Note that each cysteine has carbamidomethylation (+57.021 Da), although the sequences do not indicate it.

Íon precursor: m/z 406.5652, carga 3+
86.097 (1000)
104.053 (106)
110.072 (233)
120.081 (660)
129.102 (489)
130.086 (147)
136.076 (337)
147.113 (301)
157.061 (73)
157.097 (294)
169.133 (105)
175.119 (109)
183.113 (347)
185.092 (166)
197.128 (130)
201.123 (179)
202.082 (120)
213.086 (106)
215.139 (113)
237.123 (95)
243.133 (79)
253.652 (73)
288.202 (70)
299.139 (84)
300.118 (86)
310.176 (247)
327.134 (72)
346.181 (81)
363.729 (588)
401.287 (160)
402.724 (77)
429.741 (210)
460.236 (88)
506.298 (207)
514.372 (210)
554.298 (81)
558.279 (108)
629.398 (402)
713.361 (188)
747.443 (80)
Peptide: EVIEEMVLKK
Conf.: weak
Marked peaks:
| m/z | ion |
|---|---|
| 86.10 | Imm-L/I |
| 129.10 | y1-H2O |
| 147.11 | y1 |
| 429.74 | y7-H2O(2+) |
| 201.12 | a2 |
| 130.09 | y1-NH3 |
| 104.05 | Imm-M |
| 747.44 | y6 |

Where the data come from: The sample analysed here came from Nematostella vectensis. Digestion protease: trypsin. The measurements used Q Exactive as the mass spectrometer and HCD for fragmentation.